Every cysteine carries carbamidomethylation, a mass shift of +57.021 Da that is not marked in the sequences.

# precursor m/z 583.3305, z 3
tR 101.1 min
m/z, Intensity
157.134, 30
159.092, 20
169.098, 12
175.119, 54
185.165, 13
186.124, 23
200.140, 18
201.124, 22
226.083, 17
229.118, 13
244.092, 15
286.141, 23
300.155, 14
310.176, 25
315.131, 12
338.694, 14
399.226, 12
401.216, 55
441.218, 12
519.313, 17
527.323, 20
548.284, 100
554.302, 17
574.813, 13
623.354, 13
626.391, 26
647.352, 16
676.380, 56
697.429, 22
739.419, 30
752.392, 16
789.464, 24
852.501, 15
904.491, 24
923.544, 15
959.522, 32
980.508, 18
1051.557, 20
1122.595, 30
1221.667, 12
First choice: KGDLLVAFDIKFPER [high]
Modified residues: none | Elemental formula: C82H130N20O22 | Theoretical neutral mass: 1746.9669 Da | Precursor error: +1.6 ppm | Matched intensity: 63% | Cleavages seen: 10 of 14 | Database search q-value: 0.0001
Labelled peaks: {"169.10": "b2-NH3", "175.12": "y1", "186.12": "b2", "201.12": "internal DL-CO", "229.12": "internal DL", "286.14": "internal GDL", "338.69": "y5²⁺", "399.23": "internal GDLL", "401.22": "y3", "527.32": "b5", "548.28": "y4", "626.39": "b6", "676.38": "y5", "697.43": "b7", "789.46": "y6", "904.49": "y7", "959.52": "b9", "1051.56": "y8", "1122.60": "y9", "1221.67": "y10"}

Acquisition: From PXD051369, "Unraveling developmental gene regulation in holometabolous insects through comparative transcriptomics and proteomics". Sample species: Bombyx mori. The sample: material: whole animal; time: egg, freshly laid (white); stage: egg. Proteins were cut into peptides with trypsin. These are HCD spectra acquired on Orbitrap Exploris 480.